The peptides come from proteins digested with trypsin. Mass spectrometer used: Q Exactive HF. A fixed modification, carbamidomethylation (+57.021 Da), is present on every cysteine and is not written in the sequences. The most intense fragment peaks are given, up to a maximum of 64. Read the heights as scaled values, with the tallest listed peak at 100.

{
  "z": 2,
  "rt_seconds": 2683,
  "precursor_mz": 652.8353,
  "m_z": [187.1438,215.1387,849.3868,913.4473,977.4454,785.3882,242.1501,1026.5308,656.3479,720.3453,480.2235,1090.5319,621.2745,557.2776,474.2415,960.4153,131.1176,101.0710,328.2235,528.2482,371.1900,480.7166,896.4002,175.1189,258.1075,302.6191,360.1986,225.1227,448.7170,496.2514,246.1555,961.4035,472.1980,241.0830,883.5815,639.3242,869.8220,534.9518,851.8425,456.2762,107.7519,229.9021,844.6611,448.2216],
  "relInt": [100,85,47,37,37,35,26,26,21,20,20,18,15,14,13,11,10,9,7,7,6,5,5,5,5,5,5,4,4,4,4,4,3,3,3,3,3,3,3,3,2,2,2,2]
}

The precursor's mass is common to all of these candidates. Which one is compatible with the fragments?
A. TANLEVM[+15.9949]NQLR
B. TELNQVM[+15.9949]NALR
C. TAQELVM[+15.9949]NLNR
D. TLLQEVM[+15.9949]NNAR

It is D, TLLQEVM[+15.9949]NNAR. Matched b and y ions stand at 1 for A, 2 for B, 1 for C and 12 for D.

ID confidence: 99%
Peak labels:
y(1) +R	175.1189
y(2) +A	246.1555
y(3) +N	360.1986
y(4) +N	474.2415
y(5) +M[+15.9949]	621.2745
y(6) +V	720.3453
y(7) +E	849.3868
y(8) +Q	977.4454
y(9) +L	1090.5319
b(2) +TL	215.1387
b(3) +L	328.2235
b(4) +Q	456.2762
y(5)-CH4SO	557.2776
y(6)-CH4SO	656.3479
y(7)-CH4SO	785.3882
y(8)-CH4SO	913.4473
y(8)-NH3	960.4153
y(8)-H2O 2+	480.2235
y(8)-NH3 2+	480.7166
y(9)-CH4SO	1026.5308
a(2)	187.1438
internal LQ	242.1501
internal QE	258.1075
internal LQE	371.1900
imm(Q)	101.0710